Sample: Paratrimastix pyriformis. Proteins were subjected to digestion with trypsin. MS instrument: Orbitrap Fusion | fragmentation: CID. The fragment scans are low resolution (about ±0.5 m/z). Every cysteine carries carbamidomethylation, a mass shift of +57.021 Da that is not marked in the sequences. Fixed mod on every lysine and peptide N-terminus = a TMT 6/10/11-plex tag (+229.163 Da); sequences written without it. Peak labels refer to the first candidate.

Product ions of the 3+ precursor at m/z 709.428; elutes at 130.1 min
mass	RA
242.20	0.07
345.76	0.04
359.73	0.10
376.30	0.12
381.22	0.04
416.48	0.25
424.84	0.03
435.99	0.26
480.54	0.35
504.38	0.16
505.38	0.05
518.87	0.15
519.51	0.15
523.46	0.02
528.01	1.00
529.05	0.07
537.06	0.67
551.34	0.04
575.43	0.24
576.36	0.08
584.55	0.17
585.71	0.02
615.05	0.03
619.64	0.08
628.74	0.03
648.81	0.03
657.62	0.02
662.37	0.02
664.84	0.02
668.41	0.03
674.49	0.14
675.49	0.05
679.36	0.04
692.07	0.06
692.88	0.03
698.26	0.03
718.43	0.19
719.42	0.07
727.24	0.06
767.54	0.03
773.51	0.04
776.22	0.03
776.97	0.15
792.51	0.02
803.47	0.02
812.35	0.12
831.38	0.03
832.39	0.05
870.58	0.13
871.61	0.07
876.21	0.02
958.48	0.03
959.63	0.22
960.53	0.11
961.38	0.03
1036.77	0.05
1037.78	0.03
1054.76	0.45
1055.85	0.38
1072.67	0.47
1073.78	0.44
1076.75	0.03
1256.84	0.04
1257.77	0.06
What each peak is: 528.01 y8(2+) | 537.06 b7(2+) | 1072.67 b7 | 1054.76 y8 | 1055.85 y8+i | 480.54 b6(2+) | 435.99 y6(2+) | 416.48 b5(2+) | 575.43 y3 | 959.63 b6 | 718.43 b4 | 584.55 y9(2+) | 504.38 y2 | 518.87 y8-18(2+) | 674.49 y4 | 870.58 y6 | 376.30 y1 | 812.35 b13(2+) | 960.53 b6+i | 359.73 b4(2+) | 871.61 y6+i | 719.42 b4+i | 505.38 y2+i | 675.49 y4+i | 1256.84 b9 | 773.51 y5 | 767.54 b12-18(2+) | 831.38 b5 | 668.41 b10-18(2+)
Candidate: EM(ox)IVLQLPSPVVAQK (near certain, 99%)
Elemental formula: C91[13C]8H170N20[15N]2O26S
Intensity explained: 76%
Cleavages seen: 10 of 14
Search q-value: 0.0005
Precursor neutral mass: 2125.262 Da
Peptide ends: one end was not made by the enzyme